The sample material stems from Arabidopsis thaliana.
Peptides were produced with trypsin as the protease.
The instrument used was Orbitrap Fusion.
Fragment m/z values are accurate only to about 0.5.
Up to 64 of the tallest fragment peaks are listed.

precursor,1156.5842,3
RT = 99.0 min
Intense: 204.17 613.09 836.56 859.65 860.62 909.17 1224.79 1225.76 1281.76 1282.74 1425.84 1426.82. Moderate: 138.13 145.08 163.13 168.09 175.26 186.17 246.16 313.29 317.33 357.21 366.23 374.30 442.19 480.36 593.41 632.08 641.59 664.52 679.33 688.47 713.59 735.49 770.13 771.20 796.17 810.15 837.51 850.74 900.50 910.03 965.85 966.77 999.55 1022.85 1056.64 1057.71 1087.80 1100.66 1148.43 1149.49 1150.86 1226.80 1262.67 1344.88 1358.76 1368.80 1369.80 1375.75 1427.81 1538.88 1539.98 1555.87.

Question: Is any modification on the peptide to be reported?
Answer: No, there is none to report.

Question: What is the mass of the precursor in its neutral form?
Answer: In daltons, 3466.731, from (m/z − 1.00728) × 3.

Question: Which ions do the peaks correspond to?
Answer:
  175.26 y1+
  246.16 y2+
  317.33 y3+
  480.36 y4+
  593.41 y5+
  664.52 y6+
  735.49 y7+
  836.56 y8+
  999.55 y9+
  1056.64 y10+
  613.09 y12++
  1281.76 y13+
  641.59 y13++
  1368.80 y14+
  1425.84 y15+
  713.59 y15++
  1538.88 y16+
  770.13 y16++
  374.30 b4+
  1149.49 b13+
  1262.67 b14+
  1375.75 b15+
  688.47 b15++
  810.15 b17++
  859.65 b18++
  909.17 b19++
  965.85 b20++
  357.21 b4-NH3+
  850.74 b18-H2O++
  145.08 a2+
  1224.79 y12+ or y24++
  1150.86 precursor-H2O+++
  837.51 y8+ iso1
  1057.71 y10+ iso1
  1282.74 y13+ iso1
  1369.80 y14+ iso1
  1426.82 y15+ iso1
  1539.98 y16+ iso1

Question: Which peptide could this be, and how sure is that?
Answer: TANSPSSSSSGGEIIENVVIIGSGPAGYTAAIYAAR
Match probability: 0.99

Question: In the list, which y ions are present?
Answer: y1, y2, y3, y4, y5, y6, y7, y8, y9, y10, y12, y13, y14, y15 and y16.

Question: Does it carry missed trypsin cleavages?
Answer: There are none.

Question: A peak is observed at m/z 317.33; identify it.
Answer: The ion observed at m/z 317.33 is y3+. It represents the last 3 residues (AAR), charge 1+.